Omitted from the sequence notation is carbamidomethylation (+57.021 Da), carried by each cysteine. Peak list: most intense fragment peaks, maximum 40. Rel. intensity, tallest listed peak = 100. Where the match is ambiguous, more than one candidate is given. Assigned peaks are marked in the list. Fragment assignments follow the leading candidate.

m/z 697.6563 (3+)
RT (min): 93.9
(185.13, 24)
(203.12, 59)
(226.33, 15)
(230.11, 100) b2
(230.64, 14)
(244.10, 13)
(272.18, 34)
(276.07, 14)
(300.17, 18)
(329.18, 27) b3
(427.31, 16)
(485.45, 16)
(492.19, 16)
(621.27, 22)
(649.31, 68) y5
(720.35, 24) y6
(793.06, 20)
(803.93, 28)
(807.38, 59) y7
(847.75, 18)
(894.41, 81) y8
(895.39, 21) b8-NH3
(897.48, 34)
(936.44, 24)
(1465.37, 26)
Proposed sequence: TQVFSFSDVDASSATNMQR
Estimated probability: 0.90
Mass error: +4.6 ppm | Explained intensity: 48% | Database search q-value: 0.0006 | Precursor neutral mass: 2089.947 Da | Residues the ladder does not order: T1-Q2, F4-A11, T15-R19

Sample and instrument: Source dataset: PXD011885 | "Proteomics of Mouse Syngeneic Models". Sampled organism(s): Mus musculus. Conditions of this sample: strain: F9; tumor type: teratocarcinoma; extract: membrane-enriched fraction. The enzyme used for digestion was trypsin. Peptides were fragmented with HCD and the spectra were recorded on Q Exactive.